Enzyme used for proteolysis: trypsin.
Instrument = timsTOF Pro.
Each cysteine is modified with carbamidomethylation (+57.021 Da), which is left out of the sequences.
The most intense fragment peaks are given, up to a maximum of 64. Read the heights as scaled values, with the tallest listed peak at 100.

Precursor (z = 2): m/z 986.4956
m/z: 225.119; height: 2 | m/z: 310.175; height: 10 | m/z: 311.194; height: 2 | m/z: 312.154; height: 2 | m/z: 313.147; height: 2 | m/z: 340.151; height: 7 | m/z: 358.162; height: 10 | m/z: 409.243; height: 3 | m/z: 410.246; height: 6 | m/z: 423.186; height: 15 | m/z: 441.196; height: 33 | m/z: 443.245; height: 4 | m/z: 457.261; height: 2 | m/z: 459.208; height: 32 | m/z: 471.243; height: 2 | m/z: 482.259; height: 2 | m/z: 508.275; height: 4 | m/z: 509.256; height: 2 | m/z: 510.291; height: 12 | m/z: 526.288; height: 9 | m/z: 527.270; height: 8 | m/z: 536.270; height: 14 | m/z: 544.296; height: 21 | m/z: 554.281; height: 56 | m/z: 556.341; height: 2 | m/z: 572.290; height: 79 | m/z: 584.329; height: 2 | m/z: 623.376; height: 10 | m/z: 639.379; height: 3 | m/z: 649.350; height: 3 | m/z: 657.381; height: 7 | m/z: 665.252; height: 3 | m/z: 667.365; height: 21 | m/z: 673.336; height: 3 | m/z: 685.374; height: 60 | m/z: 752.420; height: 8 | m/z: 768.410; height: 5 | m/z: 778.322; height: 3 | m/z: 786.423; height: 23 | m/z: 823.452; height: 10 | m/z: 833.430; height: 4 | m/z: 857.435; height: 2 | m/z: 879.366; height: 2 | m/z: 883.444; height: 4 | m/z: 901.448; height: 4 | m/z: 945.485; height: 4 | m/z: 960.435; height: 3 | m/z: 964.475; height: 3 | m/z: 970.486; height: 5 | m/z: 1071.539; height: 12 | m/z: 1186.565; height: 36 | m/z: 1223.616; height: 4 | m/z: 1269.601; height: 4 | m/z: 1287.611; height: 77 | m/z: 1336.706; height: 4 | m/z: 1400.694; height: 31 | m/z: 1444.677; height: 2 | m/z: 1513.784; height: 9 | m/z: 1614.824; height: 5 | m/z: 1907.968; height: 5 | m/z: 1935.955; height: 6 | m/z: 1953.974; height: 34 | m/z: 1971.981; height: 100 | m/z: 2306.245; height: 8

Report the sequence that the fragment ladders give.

For precursor m/z 986.4956 and charge 2+: neutral mass 1970.977 Da.

With water plus a proton (19.018) as the starting point, the y ladder from the C-terminus reads:
y2 310.175: +291.157 = a mass that would fit K + Y
y3 409.243: +99.068 = V
y4 510.291: +101.048 = T
y5 623.376: +113.085 = L/I
y6 752.420: +129.044 = E
y7 823.452: +71.032 = A
y8 970.486: +147.034 = M(+15.99)
y9 1071.539: +101.053 = T
y10 1186.565: +115.026 = D
y11 1287.611: +101.046 = T
y12 1400.694: +113.083 = L/I
y13 1513.784: +113.090 = L/I
y14 1614.824: +101.040 = T
Taking the last y ion from MH+ leaves 357.16 = a gap of unknown composition

b series, reading in from the N-terminus, initial value a proton (1.007):
b ion 358.162: +357.155 = a gap of unknown composition
b ion 459.208: +101.046 = T
b ion 572.290: +113.082 = L/I
b ion 685.374: +113.084 = L/I
b ion 786.423: +101.049 = T
b ion 901.448: +115.025 = D

So far the sequence reads [357.155 Da]TLLTDTM[+15.9949]AELTV[291.157 Da], with masses in place of the unread parts. L is written for L/I.

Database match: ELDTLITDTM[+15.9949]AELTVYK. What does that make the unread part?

Gap 357.155 -> ELD (357.154)
Gap 291.157 -> YK (291.158)
Calculated mass 1970.976 Da; observed 1970.977 Da.

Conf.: near certain, 99%
Ion assignments: [(1971.981, "parent"), (572.290, "b5"), (1287.611, "y11"), (685.374, "b6"), (554.281, "b5-H2O"), (1186.565, "y10"), (441.196, "b4-H2O"), (459.208, "b4"), (1400.694, "y12"), (786.423, "b7"), (544.296, "a5"), (667.365, "b6-H2O"), (536.270, "y9++"), (1071.539, "y9"), (510.291, "y4"), (623.376, "y5"), (310.175, "y2"), (823.452, "y7"), (358.162, "b3"), (1513.784, "y13"), (752.420, "y6"), (527.270, "y9-H2O++"), (340.151, "b3-H2O"), (657.381, "a6"), (1614.824, "y14"), (970.486, "y8"), (768.410, "b7-H2O"), (883.444, "b8-H2O"), (1269.601, "y11-H2O"), (901.448, "b8"), (1223.616, "y11-CH4SO"), (409.243, "y3"), (225.119, "b2-H2O"), (1444.677, "b13-H2O")]